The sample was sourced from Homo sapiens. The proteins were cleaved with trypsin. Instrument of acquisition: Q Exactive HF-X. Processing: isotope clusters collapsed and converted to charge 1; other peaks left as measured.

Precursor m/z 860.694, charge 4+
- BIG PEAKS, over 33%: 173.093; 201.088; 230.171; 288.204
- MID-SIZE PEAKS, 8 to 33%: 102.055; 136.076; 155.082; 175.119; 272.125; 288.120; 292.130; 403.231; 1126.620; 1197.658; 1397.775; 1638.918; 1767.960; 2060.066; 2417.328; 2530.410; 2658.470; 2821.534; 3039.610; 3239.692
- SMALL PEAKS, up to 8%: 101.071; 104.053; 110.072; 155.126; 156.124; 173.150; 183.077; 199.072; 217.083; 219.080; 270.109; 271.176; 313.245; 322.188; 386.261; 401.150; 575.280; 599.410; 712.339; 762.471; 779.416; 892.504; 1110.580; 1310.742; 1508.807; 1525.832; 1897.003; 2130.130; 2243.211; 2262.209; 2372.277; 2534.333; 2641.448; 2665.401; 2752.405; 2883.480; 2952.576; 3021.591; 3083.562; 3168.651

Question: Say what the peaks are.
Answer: y1 at 175.119; y2 at 288.204; y3 at 403.231; y5 at 575.280; y6 at 712.339; y8 at 1126.620; y9 at 1197.658; y10 at 1310.742; y11 at 1397.775; y12 at 1525.832; y13 at 1638.918; y14 at 1767.960; y15 at 1897.003; y16 at 2060.066; y17 at 2417.328; y18 at 2530.410; y19 at 2658.470; y20 at 2821.534; y21 at 2952.576; y22 at 3039.610; y23 at 3168.651; y24 at 3239.692; b2 at 201.088; b3 at 272.125; y2-NH3 at 271.176; y12-NH3 at 1508.807; y19-NH3 at 2641.448; y22-H2O at 3021.591; b2-H2O at 183.077; a2 at 173.093; ES-H2O internal at 199.072; ES internal at 217.083; SM internal at 219.080; AES-H2O internal at 270.109; AES internal at 288.120; YQ internal at 292.130; QIK(tmt) internal at 599.410; YQIK(tmt) internal at 762.471; K(tmt)YEE internal at 779.416; Imm-Q at 101.071; Imm-E at 102.055; Imm-M at 104.053; Imm-H at 110.072; Imm-Y at 136.076; intact tag at 230.171

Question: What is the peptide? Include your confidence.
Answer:
#1 AEAESMYQIK(tmt)YEELQSLAGK(tmt)HGDDLR (0.99)

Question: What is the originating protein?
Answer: Keratin, type II cytoskeletal 8 (KRT8, P05787), residues 276 to 301.

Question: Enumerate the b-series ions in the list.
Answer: b2 and b3.